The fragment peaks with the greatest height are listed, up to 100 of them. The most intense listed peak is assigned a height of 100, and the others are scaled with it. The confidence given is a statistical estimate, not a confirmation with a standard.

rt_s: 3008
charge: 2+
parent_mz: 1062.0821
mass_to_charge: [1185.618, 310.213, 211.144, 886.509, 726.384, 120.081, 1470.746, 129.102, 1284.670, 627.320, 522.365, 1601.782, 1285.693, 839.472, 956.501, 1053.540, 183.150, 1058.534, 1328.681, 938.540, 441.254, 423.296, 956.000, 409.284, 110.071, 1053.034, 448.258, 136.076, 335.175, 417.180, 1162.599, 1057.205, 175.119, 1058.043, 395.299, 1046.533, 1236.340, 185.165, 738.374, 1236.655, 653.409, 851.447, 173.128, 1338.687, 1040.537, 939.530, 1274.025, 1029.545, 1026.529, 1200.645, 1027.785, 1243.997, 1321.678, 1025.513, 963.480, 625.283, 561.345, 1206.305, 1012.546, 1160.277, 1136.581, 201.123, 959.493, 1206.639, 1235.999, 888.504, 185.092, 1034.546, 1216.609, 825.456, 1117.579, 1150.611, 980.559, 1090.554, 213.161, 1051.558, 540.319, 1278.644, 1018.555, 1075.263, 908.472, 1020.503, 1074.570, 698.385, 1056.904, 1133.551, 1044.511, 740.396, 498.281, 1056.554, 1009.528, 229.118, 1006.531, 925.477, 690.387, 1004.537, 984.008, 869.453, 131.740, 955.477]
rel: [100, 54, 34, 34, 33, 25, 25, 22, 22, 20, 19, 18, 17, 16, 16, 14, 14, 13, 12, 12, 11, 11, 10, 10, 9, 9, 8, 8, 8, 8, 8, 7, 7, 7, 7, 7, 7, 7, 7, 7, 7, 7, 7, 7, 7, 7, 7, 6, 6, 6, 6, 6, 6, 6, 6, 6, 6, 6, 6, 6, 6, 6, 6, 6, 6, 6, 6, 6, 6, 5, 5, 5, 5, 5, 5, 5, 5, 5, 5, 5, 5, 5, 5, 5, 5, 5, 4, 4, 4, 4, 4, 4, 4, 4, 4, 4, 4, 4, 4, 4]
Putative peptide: VLPLVMGEVPSDPVEILGMK (very high, 99%)
Mods: none
Elemental formula: C96H163N21O28S2
Calculated monoisotopic mass: 2122.1418 Da
Intensity explained: 44%
Backbone bonds with an ion: 13 of 19
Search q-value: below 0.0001
Taxon: Akkermansia muciniphila
Assignments: y(1)-18 at 129.102 | a(2) at 185.165 | b(2) at 213.161 | b(3) at 310.213 | y(3) at 335.175 | a(4) at 395.299 | int VMGE at 417.180 | b(4) at 423.296 | int PLVM at 441.254 | y(4) at 448.258 | b(5) at 522.365 | y(5) at 561.345 | int PSDPVE at 625.283 | int PLVMGE at 627.320 | b(6) at 653.409 | y(6) at 690.387 | b(8) at 839.472 | y(8) at 886.509 | b(9) at 938.540 | y(18)(2+) at 956.000 | y(18)(2+)+i at 956.501 | y(19)(2+) at 1012.546 | y(11) at 1185.618 | y(14) at 1470.746 | y(15) at 1601.782

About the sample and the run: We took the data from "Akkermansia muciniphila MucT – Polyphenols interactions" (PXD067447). The origin of the sample is Akkermansia muciniphila ATCC BAA-835. The proteins had been digested by trypsin. Spectra were acquired by HCD fragmentation; the instrument was Orbitrap Exploris 480.